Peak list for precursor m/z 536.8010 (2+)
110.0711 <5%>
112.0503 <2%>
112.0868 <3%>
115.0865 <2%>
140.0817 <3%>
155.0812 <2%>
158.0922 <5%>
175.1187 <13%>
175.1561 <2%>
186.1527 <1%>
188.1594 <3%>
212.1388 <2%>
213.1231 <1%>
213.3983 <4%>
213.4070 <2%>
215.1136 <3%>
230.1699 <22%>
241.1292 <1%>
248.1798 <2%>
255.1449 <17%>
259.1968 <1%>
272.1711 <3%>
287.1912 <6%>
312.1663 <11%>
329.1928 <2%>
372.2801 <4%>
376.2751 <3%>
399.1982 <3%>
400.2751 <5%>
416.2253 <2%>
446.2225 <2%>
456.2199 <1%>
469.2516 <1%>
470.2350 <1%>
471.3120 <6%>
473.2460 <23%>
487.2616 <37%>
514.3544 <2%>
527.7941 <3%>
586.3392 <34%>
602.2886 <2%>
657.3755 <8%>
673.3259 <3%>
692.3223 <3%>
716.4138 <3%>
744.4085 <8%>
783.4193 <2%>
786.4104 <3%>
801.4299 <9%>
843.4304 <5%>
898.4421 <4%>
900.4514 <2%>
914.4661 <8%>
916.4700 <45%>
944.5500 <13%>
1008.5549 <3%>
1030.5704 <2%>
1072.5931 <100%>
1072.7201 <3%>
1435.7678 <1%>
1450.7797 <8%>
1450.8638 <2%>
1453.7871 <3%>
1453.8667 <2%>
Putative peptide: (+229.16)-GLADASGPR, probability 99%
Modified residues: a TMT 6/10/11-plex tag on the N-terminus
Calculated monoisotopic mass: 1071.5876 Da
Error: -0.1 ppm
Organism: Homo sapiens
Order taken from the database: none
Assigned peaks: {"immonium R-NH3": 112.0868, "y1-NH3": 158.0922, "y1": 175.1187, "tag ion": 230.1699, "y2-NH3": 255.1449, "a1": 259.1968, "y2": 272.1711, "b1": 287.1912, "y3-NH3": 312.1663, "y3": 329.1928, "a2": 372.2801, "y4-NH3": 399.1982, "b2": 400.2751, "y4": 416.2253, "y5-H2O": 469.2516, "y5-NH3": 470.2350, "b3": 471.3120, "y5": 487.2616, "precursor-H2O++": 527.7941, "b4": 586.3392, "y6": 602.2886, "b5": 657.3755, "y7": 673.3259, "a6": 716.4138, "b6": 744.4085, "b7-H2O": 783.4193, "y8": 786.4104, "b7": 801.4299, "precursor": 1072.5931}

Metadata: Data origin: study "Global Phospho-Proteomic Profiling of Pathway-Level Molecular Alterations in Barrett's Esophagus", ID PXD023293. Organism of origin: Homo sapiens. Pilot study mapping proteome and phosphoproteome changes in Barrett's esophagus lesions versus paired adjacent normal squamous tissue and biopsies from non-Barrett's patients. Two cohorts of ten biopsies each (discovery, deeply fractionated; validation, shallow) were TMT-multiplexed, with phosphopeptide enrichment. Recorded for this sample: material: esophageal biopsy; multiplexed: Barrett's esophagus, paired adjacent normal and non-Barrett's control biopsies. Peptides were produced with trypsin as the protease. Recorded on Q Exactive HF-X. Fragment m/z values are singly charged equivalents where a charge could be assigned, and as recorded otherwise.